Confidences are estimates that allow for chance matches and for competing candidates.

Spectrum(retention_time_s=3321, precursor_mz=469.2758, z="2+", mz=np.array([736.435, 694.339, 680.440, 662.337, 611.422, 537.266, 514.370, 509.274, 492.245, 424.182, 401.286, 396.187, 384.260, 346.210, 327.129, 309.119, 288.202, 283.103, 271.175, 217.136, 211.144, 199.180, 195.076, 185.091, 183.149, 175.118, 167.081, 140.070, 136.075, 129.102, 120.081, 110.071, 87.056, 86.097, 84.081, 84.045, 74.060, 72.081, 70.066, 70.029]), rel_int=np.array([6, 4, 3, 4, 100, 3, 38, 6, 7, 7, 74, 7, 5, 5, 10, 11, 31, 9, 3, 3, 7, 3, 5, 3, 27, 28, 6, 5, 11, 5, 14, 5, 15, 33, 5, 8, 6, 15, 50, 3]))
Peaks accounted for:
611.422,y5
401.286,y3
70.066,P immonium
514.370,y4
86.097,L/I immonium
288.202,y2
175.118,y1
183.149,internal PI-CO
87.056,N immonium
309.119,b3-H2O
327.129,b3
84.045,a1
211.144,internal PI
424.182,b4
396.187,a4
74.060,T immonium
509.274,a5
195.076,b2-H2O
384.260,y3-NH3
185.091,a2
537.266,b5
271.175,y2-NH3
First choice: (pyro)-QTNPILIR (near certain)
Theoretical neutral mass: 936.5393 Da | Error: -2.4 ppm | Share of listed intensity explained: 81% | Backbone bonds with an ion: 5 of 7 | Protein: Prolyl endopeptidase (W8GKU3) | Residues: 668-675 | Precursor neutral mass: 936.537 Da | Residues the ladder does not order: Q1-N3

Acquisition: This one is from Schistosoma mansoni. The sample: material: esophageal fragment of adult worm; time: adult, 45 days after mouse infection. Digestion of the proteins employed trypsin. MS used: Q Exactive HF.